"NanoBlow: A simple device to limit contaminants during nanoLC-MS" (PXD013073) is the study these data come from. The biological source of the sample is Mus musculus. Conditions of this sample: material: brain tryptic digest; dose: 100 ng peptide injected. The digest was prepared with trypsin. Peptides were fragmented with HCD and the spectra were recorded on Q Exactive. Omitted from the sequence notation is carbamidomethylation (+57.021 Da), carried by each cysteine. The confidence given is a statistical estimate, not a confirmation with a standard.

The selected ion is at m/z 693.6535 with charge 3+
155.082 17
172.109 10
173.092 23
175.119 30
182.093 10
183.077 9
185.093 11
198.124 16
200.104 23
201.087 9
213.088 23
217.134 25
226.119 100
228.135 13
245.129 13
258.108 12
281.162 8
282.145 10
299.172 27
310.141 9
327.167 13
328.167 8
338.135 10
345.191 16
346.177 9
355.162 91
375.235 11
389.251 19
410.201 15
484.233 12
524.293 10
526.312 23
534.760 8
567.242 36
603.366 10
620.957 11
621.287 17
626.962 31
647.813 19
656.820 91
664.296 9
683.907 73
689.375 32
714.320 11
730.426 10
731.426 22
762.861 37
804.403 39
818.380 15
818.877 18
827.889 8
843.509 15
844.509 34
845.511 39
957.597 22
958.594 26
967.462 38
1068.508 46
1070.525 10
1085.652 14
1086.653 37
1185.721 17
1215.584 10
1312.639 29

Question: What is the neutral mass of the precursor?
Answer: M = (m/z − 1.00728) × 3 = 2077.939 Da.

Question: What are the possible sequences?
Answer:
1. EAPQEPDPFTYDYHTLR (prob. 99%)

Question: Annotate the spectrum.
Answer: PQE internal = 355.162, y10^2 = 656.820, y8 = 1068.508, y6 = 804.403, y7 = 967.462, y12^2 = 762.861, PQEPD internal = 567.242, y5 = 689.375, y15^3 = 626.962, y1 = 175.119, y10 = 1312.639, y4 = 526.312, a2 = 173.092, y3 = 389.251, y10-18^2 = 647.813, y13-17^2 = 818.877, y5^2 = 345.191, y13-18^2 = 818.380, y7^2 = 484.233, y9 = 1215.584, PFT internal = 346.177, PDP internal = 310.141, b2 = 201.087, PQEPDP internal = 664.296, b2-18 = 183.077, PFT-18 internal = 328.167, y8^2 = 534.760